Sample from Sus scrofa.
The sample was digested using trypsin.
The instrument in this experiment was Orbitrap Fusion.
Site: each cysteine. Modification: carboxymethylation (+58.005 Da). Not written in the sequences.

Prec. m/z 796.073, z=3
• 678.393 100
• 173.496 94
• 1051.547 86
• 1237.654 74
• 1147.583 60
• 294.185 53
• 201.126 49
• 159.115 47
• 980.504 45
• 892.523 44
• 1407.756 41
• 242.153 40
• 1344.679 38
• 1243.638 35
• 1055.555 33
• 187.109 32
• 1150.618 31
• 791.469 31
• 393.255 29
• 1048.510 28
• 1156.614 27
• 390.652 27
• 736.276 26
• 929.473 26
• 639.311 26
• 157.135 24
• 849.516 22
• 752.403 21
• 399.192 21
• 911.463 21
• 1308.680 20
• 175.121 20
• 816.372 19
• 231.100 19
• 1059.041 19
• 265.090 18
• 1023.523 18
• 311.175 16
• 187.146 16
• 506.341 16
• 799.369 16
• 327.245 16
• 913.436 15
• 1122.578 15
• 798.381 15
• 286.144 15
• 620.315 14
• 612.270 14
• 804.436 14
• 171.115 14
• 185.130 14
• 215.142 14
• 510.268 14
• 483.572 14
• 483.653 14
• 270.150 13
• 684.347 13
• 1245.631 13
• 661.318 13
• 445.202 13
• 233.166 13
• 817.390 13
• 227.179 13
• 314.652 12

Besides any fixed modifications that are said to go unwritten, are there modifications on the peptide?
Yes, namely dioxidation on M14.

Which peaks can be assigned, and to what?
y2+ at 294.185, y3+ at 393.255, y4+ at 506.341, y6+ at 678.393, y7+ at 791.469, y8+ at 892.523, y9+ at 1055.555, y10+ at 1156.614, y11+ at 1243.638, y12+ at 1344.679, b2+ at 187.109, b8+ at 816.372, b9+ at 929.473, b3-H2O+ at 270.150, b4-H2O+ at 399.192, b8-H2O+ at 798.381, b8-NH3+ at 799.369, b9-H2O+ at 911.463, a2+ at 159.115, internal GDI at 286.144

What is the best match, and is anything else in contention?
SVTELNGDIITSTM[Dioxidation]TLGDIVFK
Certainty: 0.90

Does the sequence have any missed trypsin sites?
Zero missed sites.